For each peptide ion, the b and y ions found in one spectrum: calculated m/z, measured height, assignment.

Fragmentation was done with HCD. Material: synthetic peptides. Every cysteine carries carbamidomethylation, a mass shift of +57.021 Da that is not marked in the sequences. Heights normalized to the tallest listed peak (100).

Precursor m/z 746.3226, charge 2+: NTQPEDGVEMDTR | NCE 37
175.119 21 y1
216.098 17 b2
276.167 100 y2
651.277 14 y5
807.367 43 y7
922.393 20 y8
1051.436 9 y9
1148.489 81 y10

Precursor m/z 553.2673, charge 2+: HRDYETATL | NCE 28
132.102 18 y1
233.150 74 y2
286.632 1 b4^2
294.167 5 b2
304.187 3 y3
351.154 9 b5^2
401.678 49 b6^2
405.234 2 y4
409.194 4 b3
437.196 88 b7^2
487.720 77 b8^2
572.258 5 b4
701.300 26 b5
802.348 24 b6
873.385 100 b7
968.468 2 y8
974.433 20 b8

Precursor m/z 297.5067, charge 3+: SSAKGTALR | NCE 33
175.071 5 b2
175.119 54 y1
288.203 18 y2
323.206 5 y6^2
359.240 15 y3
402.240 1 y8^2
460.288 11 y4
517.309 100 y5
645.404 14 y6

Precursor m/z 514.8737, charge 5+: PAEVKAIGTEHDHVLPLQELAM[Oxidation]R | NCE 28
169.097 13 b2
175.119 6 y1
253.641 4 y4^2
298.140 2 b3
322.154 8 y2
382.192 4 y6^2
393.191 38 y3
397.208 4 b4
462.565 22 b13^3
487.260 7 y8^2
495.588 44 b14^3
506.276 33 y4
533.283 100 b15^3
565.634 24 b16^3
567.301 3 b11^2
603.328 17 b17^3
624.815 3 b12^2
635.318 41 y5
646.014 6 b18^3
689.029 7 b19^3
693.344 16 b13^2
742.878 23 b14^2
763.377 7 y6
799.414 52 b22^3
799.420 52 b15^2
904.489 11 b17^2

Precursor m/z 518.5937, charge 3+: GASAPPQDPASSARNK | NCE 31
129.066 4 b2
131.081 2 y2^2
147.113 1 y1
216.098 7 b3
261.156 1 y2
287.135 2 b4
331.683 1 y6^2
384.188 1 b5
415.728 5 y8^2
473.241 1 y9^2
488.294 1 y4
537.270 1 y10^2
575.326 2 y5
585.797 21 y11^2
634.323 100 y12^2
662.358 4 y6
669.842 3 y13^2
704.334 1 b15^2
713.358 2 y14^2
733.395 1 y7
830.448 15 y8
945.475 3 y9
1073.533 1 y10
1170.586 2 y11